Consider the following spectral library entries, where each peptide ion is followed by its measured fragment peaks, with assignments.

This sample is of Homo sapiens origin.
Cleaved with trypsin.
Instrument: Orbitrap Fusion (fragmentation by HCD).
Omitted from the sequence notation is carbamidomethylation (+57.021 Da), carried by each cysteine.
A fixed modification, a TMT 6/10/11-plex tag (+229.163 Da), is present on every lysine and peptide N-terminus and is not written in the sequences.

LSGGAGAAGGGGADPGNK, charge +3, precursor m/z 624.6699
132.177:0.02
141.066:0.05
155.081:0.06 internal PG
172.072:0.08 internal GN
185.091:0.04
186.087:0.08 internal GGA
198.087:0.05
215.114:0.04
226.270:0.17
229.093:0.04 internal GGGG
230.170:0.28 tag ion
243.110:0.04 internal GGAG
244.093:0.05 internal GAD
248.181:0.03
255.109:0.03
269.124:0.03 internal PGN
272.135:0.03
280.182:0.02
300.130:0.04
301.116:0.03 internal GGAD
308.187:0.05
312.130:0.03
314.187:0.06 y4-NH3++
315.258:0.02 a1
322.700:0.38 y4++
336.697:0.11
340.125:0.03
343.172:0.03
343.253:0.07 b1
358.135:0.04
371.705:0.02
372.214:0.18
376.275:0.14 y1
380.212:0.04 y5++
397.146:0.05
407.732:0.09
415.156:0.03
430.284:0.04 b2
436.246:0.07
464.756:0.04
487.304:0.02 b3
490.316:0.14 y2
530.309:0.03 y3-NH3
544.326:0.11 b4
547.338:0.36 y3
587.372:0.06 a5
615.360:0.13 b5
627.372:0.03 y4-NH3
643.389:0.03
644.391:1.00 y4
672.386:0.56 b6
715.427:0.17 a7
742.422:0.03
743.424:0.55 b7
759.425:0.11 y5
760.418:0.06
786.456:0.03
814.461:0.19 b8
871.484:0.11 b9
887.477:0.02 y7
985.528:0.03 b11
1042.554:0.05 b12
1062.529:0.03
1228.608:0.09 b14
Confidence: almost certain, 99%

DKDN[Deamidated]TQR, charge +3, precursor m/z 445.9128
154.061:0.06
158.092:0.14 y1-NH3
173.149:0.08
175.118:0.63 y1
176.158:0.05
186.152:0.05
188.159:0.07
226.270:0.22
230.112:0.05 internal TQ
230.169:0.44 tag ion
248.180:0.10
251.114:0.05
252.095:0.06
269.123:0.10
273.212:0.05
286.150:0.07 y2-NH3
303.176:0.06 y2
343.255:0.05
345.194:0.17 b1
373.252:0.05
376.272:0.08
404.224:1.00 y3
409.243:0.53 b3++
417.753:0.14
418.250:0.39
430.201:0.07
430.760:0.09
439.903:0.05
466.253:0.08
466.678:0.07
466.756:0.86 b4++
467.754:0.06
473.244:0.09
495.271:0.05
496.267:0.20 y6++
501.239:0.06 y4-H2O
502.233:0.06
508.272:0.11 b5-H2O++
517.281:0.25 b5++
519.250:0.33 y4
567.308:0.05
567.802:0.05
580.781:0.05
581.297:0.12
582.290:0.10
588.322:0.05
589.292:0.18
589.799:0.26
590.305:0.27
590.803:0.30
591.305:0.36
659.348:0.06
660.358:0.08
662.359:0.07
663.356:0.10
678.372:0.07
680.368:0.05
732.482:0.08
733.454:0.10
735.477:0.07
736.451:0.05
774.381:0.10
776.382:0.12
777.384:0.15
Confidence: almost certain, 99%

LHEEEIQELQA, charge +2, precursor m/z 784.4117
155.081:0.03
175.119:0.03
197.128:0.08
200.102:0.29 y2-H2O
201.086:0.25 y2-NH3
213.087:0.02
215.139:0.05
218.113:0.10 y2
225.123:0.07
230.113:0.04 internal QE-CO
230.170:0.20 tag ion
240.097:0.05 internal QE-H2O
240.660:0.03
241.081:0.08
242.150:0.14 internal IQ
248.179:0.03
258.108:0.13 internal QE
259.088:0.03
273.212:0.03
291.183:0.02
301.207:0.07
305.181:0.09
315.258:0.03 a1
343.253:0.11 b1
353.181:0.05 internal EIQ-H2O
354.165:0.05
355.705:0.05
369.702:0.28
371.191:0.07 internal EIQ
376.273:0.03
420.224:0.13
425.217:0.05 b5-H2O++
433.721:0.03
434.223:1.00 b5++
448.275:0.03
452.318:0.03 a2
467.762:0.06
476.768:0.13
480.313:0.18 b2
481.760:0.04 b6-H2O++
490.765:0.19 b6++
499.279:0.08
525.191:0.03 internal HEEE
545.787:0.03 b7-H2O++
554.794:0.16 b7++
580.309:0.02
581.364:0.03 a3
608.305:0.04
609.355:0.17 b3
610.369:0.03
619.316:0.06 b8++
665.324:0.03
710.408:0.05
738.397:0.23 b4
839.445:0.16 a5
866.442:0.03
867.440:0.71 b5
952.529:0.09 a6
980.523:0.36 b6
997.551:0.03
1080.592:0.04 a7
1108.582:0.16 b7
1209.629:0.04 a8
1237.622:0.14 b8
Confidence: almost certain, 99%